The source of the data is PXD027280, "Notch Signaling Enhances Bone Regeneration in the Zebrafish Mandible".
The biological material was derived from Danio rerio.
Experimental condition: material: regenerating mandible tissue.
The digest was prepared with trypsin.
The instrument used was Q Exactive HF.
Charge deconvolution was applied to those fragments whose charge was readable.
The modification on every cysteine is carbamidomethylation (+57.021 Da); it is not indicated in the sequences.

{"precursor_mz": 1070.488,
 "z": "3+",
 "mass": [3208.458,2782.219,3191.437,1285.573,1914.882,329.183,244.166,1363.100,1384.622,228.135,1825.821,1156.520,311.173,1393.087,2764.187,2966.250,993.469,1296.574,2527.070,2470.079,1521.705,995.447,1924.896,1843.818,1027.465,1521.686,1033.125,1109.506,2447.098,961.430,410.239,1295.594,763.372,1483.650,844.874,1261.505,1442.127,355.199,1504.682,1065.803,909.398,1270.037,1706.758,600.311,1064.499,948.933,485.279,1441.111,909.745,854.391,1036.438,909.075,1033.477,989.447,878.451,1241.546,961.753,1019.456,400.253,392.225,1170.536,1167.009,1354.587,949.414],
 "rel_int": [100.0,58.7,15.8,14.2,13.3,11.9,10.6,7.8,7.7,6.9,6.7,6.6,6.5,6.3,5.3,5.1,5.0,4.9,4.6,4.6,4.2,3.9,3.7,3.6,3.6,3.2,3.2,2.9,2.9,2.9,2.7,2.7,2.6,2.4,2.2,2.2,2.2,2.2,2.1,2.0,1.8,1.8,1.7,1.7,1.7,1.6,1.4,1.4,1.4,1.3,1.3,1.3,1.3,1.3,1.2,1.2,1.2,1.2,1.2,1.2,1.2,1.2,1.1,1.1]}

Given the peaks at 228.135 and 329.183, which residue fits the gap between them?
Gap 101.048: threonine (T), residue mass 101.048.

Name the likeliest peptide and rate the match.
INTVGPTGHDSTDAHGQHVEYTEYNNQPK (very high)

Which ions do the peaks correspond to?
2782.219 y25, 1285.573 y10, 1914.882 y16, 329.183 b3, 244.166 y2, 1363.100 y24++, 1384.622 y11, 228.135 b2, 1825.821 b18, 1156.520 y9, 311.173 b3-H2O, 2764.187 y25-H2O, 2966.250 b27, 993.469 y8, 1296.574 b24-H2O++, 2527.070 y22, 2470.079 y21, 1521.705 y12, 1924.896 b19, 1843.818 y15, 1027.465 b20++, 1109.506 y19++, 2447.098 b23, 410.239 b4-H2O, 1295.594 b13, 763.372 y6, 1483.650 b27++, 844.874 b17++, 355.199 y3-NH3, 1504.682 y12-NH3, 1706.758 y14, 600.311 y5, 1064.499 precursor-H2O+++, 948.933 y16-H2O++, 485.279 b5, 1167.009 y20++, 1354.587 y24-NH3++, 949.414 y16-NH3++

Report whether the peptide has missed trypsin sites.
There are none.

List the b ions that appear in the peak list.
b2, b3, b5, b13, b17, b18, b19, b20, b23 and b27.